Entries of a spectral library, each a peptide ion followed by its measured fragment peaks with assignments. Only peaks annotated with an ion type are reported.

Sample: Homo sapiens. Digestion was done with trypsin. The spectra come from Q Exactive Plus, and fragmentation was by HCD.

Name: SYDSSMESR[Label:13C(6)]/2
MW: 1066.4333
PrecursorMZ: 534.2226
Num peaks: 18
136.076 231 Y immonium
181.140 66 y1
191.085 145 int SM-CO
219.080 64 int SM
223.108 999 a2
251.103 135 b2
251.142 22 y2-NH3
268.171 147 y2
279.099 47 int YD
366.131 53 b3
397.213 69 y3
528.254 54 y4
615.288 107 y5
684.311 20 y6-H2O
702.319 307 y6
799.336 78 y7-H2O
817.345 586 y7
980.401 24 y8
Chance of being right: 99%

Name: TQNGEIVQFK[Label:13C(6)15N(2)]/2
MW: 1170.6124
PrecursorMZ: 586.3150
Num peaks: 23
137.117 142 y1-H2O
155.127 199 y1
172.072 99 int NG
202.119 140 a2
212.103 151 b2-H2O
213.087 101 b2-NH3
228.134 108 int VQ
230.114 999 b2
300.158 85 int GEI
301.115 256 int NGE
302.196 352 y2
341.219 81 int IVQ
399.224 63 int GEIV
412.244 256 y3-H2O
413.228 262 y3-NH3
430.255 384 y3
526.784 110 y9-H2O^2+
529.323 441 y4
642.410 314 y5
828.472 382 y7
925.492 186 y8-NH3
942.512 894 y8
1053.553 145 y9-NH3
Chance of being right: 99%

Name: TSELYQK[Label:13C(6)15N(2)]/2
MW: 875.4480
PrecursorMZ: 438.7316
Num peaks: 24
101.071 201 Q immonium
102.055 305 E immonium
136.076 510 Y immonium
137.117 348 y1-H2O
155.127 310 y1
161.092 999 a2
171.077 294 b2-H2O
189.087 655 b2
215.139 165 int EL-CO
217.082 270 int SE
243.134 142 int EL
265.176 232 y2-H2O
266.159 507 y2-NH3
283.186 364 y2
292.131 266 int YQ
300.120 188 b3-H2O
330.166 206 int SEL
446.249 542 y3
559.333 528 y4
670.366 212 y5-H2O
671.348 123 y5-NH3
688.377 532 y5
757.403 128 y6-H2O
775.410 558 y6
Chance of being right: 99%